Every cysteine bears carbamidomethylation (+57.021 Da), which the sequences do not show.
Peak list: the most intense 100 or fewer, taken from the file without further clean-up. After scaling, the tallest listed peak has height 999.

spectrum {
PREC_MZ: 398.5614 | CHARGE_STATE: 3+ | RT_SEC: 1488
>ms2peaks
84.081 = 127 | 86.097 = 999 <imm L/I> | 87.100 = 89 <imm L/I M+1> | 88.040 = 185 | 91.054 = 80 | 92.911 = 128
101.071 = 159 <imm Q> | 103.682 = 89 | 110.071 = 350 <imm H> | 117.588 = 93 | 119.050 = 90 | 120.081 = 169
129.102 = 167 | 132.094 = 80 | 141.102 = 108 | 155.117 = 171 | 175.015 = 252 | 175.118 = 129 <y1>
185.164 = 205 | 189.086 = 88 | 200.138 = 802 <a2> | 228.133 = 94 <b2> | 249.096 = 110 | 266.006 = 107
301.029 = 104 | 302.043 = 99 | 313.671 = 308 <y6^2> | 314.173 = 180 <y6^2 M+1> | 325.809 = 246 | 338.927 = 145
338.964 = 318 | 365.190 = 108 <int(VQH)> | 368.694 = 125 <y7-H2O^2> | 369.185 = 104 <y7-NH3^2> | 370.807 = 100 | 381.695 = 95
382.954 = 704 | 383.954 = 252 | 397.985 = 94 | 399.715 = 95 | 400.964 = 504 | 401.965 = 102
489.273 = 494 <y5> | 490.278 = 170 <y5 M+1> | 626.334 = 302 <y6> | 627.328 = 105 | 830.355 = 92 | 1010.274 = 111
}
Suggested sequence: NILVQHGVTGR - very likely
Elemental formula: C51H88N18O15; Monoisotopic mass: 1192.6677 Da; Precursor error: -4.4 ppm; Share of listed intensity explained: 45%; Backbone bonds with an ion: 4 of 10; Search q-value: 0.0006; From protein: site-specific DNA-methyltransferase (adenine-specific) (NITMOv2_1966, A0A0K2GBQ7); Location: 120-130; Species: Nitrospira moscoviensis; Precursor neutral mass: 1192.662 Da; Residues the ladder does not order: N1-I2, L3-Q5, G7-G10

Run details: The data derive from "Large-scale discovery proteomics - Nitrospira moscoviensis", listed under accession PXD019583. Derived from Nitrospira moscoviensis. The sample: run type: fraction series; strain: M-1; genome: NZ_CP011801.1; material: cells; medium: NOB mineral salts medium with nitrite; setting: membrane bioreactor, steady state; extract: soluble protein fraction, high pH reversed-phase fractionated; fraction: high pH fraction 5. The protease used was trypsin. The mass spectrometer was Q Exactive.